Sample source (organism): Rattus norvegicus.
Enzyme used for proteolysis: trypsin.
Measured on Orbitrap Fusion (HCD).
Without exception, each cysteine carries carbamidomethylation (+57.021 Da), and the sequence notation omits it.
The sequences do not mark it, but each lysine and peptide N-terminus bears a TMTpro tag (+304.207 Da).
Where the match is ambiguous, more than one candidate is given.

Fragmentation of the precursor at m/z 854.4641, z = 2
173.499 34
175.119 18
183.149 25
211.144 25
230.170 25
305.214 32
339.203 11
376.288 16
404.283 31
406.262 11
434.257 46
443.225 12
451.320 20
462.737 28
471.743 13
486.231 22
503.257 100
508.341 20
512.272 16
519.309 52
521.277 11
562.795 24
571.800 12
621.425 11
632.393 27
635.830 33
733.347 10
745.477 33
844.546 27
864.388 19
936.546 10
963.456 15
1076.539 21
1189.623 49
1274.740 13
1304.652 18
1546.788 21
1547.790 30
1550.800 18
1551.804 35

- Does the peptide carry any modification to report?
  No modification to report.

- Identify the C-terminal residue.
  Arginine, i.e. R.

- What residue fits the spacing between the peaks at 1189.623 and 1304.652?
  Observed difference: 115.029. Matching residue: aspartate (D). Residue mass: 115.027.

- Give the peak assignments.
  175.119 = y1 +R | 503.257 = y5 | 733.347 = y7 +TE | 864.388 = y8 +M | 963.456 = y9 +V | 1076.539 = y10 +L | 1189.623 = y11 +I | 1304.652 = y12 +D | 404.283 = b1 +V | 519.309 = b2 +D | 632.393 = b3 +I | 745.477 = b4 +L | 844.546 = b5 +V | 486.231 = y5-17 | 376.288 = a1 | 305.214 = intact tag

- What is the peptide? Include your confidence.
  VDILVMTEPSSGR
Reliability: 0.99

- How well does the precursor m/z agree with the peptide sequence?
  A theoretical m/z of 854.4672 puts the error at -3.6 ppm.

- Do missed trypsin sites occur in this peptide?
  Missed sites: 0.